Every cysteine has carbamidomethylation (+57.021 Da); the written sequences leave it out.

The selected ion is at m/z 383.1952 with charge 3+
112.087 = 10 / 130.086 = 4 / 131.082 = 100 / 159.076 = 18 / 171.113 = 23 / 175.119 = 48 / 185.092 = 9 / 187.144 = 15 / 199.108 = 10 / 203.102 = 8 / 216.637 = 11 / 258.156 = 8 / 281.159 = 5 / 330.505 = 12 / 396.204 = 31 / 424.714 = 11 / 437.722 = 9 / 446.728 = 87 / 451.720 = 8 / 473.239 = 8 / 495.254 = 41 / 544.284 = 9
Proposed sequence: SAPTTEETRR (99%)
Calculated mass: 1146.5629 Da; Explained intensity: 90%; Order not fixed by the main ion series: S1-A2, T5-E6, T8-R9
Fragment annotation:
ion	m/z
imm. R-17	112.087
a2	131.082
b2	159.076
PT-28 internal	171.113
y1	175.119
TT-18 internal	185.092
PT internal	199.108
TT internal	203.102
y3^2	216.637
TR internal	258.156
y4^2	281.159
y8^3	330.505
y6^2	396.204
y7-18^2	437.722
y7^2	446.728
y8^2	495.254
y4-17	544.284

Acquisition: The sample comes from Rattus norvegicus. Conditions of this sample: method: nanoLC-MS/MS, data-dependent acquisition, label-free. Enzyme used for proteolysis: trypsin.